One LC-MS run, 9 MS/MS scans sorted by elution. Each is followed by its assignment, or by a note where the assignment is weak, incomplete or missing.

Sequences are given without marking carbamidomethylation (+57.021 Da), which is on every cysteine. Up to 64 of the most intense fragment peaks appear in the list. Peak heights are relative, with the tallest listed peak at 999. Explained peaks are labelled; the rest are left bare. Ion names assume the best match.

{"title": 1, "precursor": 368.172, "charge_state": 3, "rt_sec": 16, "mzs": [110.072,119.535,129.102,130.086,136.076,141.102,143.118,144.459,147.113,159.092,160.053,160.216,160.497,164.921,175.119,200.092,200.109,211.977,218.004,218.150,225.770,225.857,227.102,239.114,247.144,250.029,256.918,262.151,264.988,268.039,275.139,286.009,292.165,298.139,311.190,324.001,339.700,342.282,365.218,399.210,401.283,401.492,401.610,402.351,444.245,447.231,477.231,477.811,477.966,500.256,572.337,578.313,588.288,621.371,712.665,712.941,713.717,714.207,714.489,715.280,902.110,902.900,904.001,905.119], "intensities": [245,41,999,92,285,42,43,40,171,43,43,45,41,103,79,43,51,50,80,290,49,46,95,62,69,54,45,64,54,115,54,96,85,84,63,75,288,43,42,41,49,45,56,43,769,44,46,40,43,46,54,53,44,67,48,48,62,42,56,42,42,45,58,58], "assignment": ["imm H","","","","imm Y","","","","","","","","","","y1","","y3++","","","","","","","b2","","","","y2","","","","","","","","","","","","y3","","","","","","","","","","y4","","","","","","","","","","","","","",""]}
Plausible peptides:
1) THNSYTHSR (0.60)

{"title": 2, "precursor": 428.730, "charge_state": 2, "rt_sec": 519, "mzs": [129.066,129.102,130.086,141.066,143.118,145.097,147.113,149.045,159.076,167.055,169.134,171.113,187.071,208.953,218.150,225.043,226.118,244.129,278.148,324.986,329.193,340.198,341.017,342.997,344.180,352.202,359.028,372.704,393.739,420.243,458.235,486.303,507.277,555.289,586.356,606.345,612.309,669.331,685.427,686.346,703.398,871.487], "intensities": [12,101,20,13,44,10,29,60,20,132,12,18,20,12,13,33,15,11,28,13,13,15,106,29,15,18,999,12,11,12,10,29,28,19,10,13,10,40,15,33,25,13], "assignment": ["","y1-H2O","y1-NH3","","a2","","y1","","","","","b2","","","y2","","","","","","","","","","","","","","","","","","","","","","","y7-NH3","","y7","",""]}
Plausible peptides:
1) AVAANPDAK (0.40)
Another precursor seems to contribute: KGVKPAPVSTTAK [z=3] - y4 420.24, y5 507.28, y6 606.35, y7 703.40, y9 871.49

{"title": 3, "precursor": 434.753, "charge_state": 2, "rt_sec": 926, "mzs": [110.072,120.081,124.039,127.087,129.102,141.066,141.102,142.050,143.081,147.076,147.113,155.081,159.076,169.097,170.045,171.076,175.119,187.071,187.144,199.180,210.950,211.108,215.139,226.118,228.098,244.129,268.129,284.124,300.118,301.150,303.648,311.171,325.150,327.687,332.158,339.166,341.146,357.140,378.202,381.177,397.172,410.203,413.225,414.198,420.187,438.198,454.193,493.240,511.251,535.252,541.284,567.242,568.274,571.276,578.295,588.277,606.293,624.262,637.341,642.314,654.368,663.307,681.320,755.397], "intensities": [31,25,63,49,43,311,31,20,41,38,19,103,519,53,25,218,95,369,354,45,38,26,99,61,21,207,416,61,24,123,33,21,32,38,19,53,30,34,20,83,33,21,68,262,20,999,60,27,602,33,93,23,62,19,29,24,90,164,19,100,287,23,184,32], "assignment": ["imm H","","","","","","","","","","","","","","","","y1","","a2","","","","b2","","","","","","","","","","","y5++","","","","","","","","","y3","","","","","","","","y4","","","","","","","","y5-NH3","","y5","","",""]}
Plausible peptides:
1) TILQTHR (0.40)

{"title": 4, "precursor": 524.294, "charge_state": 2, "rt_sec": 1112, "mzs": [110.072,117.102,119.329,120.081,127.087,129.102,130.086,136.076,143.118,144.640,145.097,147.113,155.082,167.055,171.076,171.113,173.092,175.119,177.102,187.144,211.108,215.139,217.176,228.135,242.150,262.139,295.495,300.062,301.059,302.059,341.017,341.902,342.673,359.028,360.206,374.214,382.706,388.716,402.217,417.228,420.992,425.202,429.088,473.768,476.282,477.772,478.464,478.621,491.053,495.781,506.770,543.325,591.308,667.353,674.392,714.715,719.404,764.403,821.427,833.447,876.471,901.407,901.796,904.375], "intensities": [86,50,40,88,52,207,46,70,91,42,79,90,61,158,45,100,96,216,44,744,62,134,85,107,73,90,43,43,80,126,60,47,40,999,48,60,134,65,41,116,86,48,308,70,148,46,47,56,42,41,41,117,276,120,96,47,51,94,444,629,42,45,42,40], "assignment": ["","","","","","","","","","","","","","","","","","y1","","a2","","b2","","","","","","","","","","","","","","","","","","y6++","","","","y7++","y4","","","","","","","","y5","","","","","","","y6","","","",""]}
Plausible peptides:
1) TIK(gg)DTSLR (0.85)
Elemental formula: C43H78N14O16
Matched intensity: 30%
Bonds covered: 5 of 7
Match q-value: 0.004

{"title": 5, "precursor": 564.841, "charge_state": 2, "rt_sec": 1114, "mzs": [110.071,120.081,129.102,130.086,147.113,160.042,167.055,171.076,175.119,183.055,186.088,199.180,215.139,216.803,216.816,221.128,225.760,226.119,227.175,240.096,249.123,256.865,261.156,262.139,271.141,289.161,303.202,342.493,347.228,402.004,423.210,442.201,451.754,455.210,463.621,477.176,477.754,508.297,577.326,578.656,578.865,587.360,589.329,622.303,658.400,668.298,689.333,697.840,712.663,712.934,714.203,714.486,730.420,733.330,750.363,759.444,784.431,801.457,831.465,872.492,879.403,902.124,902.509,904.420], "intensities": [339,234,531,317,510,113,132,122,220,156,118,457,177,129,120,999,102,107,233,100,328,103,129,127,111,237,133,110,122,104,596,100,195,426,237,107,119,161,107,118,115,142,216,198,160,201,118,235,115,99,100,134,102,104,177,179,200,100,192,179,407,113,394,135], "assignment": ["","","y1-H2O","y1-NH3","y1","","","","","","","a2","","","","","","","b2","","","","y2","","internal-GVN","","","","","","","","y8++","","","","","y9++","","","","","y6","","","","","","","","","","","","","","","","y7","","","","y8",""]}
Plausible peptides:
1) LLAK(gg)TAGVNK (0.90)
Elemental formula: C49H89N15O15
Matched intensity: 26%
Bonds covered: 6 of 9
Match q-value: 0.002

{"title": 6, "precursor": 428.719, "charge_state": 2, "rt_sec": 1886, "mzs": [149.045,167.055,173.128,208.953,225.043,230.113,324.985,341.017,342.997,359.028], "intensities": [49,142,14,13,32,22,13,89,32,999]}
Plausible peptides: unknown

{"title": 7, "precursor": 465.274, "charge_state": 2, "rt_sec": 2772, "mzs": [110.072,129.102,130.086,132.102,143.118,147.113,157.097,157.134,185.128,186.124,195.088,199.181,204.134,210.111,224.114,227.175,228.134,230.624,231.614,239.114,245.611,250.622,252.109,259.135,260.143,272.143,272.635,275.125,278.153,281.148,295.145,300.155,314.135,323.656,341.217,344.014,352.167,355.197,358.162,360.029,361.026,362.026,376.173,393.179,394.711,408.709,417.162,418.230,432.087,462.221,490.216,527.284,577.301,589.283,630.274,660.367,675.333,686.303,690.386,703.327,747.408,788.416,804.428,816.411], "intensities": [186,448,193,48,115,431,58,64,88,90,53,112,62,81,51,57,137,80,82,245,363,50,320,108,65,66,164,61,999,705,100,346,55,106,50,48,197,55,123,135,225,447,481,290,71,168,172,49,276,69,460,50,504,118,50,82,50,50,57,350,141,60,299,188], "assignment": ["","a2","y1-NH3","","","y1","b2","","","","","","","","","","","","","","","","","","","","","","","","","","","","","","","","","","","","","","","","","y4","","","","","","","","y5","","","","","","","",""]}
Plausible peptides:
1) GVLK(gg)VGDK (0.70)
Another precursor seems to contribute: THHNVGGLLADMK [z=3] - b2 239.11, y2 278.15, b3 376.17, y3 393.18, b4 490.22, y5 577.30, b5 589.28, y6 690.39, b7 703.33, y7 747.41, y8 804.43, b8 816.41

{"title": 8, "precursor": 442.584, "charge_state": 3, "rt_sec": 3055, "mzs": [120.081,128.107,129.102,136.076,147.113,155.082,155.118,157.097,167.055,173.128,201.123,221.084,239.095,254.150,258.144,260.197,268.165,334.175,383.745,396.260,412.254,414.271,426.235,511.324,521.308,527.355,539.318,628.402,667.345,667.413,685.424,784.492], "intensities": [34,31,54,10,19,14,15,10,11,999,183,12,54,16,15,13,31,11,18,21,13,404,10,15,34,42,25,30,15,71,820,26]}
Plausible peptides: no peptide assigned
Part of the spectrum fits: TVGTLPGLK [z=2] - y1 147.11, b2 201.12, b3 258.14, y2 260.20, y4 414.27, y5 527.36, y6 628.40, y7 685.42, y8 784.49

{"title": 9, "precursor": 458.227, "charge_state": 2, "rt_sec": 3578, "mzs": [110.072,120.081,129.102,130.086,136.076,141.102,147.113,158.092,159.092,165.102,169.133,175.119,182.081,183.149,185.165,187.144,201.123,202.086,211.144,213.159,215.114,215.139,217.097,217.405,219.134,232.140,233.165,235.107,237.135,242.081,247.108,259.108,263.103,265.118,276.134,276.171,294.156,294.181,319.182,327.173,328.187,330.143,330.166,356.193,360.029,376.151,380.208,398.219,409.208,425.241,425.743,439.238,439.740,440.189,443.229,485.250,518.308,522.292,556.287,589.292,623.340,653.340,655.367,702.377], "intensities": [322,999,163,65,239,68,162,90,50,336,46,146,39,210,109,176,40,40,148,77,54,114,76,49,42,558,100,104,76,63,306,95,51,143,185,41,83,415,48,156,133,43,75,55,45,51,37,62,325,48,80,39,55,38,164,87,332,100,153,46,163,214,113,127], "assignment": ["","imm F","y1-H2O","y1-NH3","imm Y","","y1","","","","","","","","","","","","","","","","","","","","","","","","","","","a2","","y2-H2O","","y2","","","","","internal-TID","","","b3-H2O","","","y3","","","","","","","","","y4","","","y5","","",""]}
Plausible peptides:
1) EYTIDFK (0.90)
Elemental formula: C43H62N8O14
Matched intensity: 33%
Bonds covered: 5 of 6
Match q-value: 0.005

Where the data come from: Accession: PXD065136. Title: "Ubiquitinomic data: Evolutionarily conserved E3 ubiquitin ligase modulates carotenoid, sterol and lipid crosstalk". Taxonomy: Phaffia rhodozyma. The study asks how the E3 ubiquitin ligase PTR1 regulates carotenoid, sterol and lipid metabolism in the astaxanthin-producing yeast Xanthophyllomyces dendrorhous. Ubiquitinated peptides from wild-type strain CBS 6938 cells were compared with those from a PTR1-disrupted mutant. Sample details: strain: CBS 6938; genotype: wild type; material: cells; time: 12 h culture; extract: K-ε-GG ubiquitin remnant peptide enrichment. Protein cleavage by trypsin. Acquired on Q Exactive HF-X with HCD.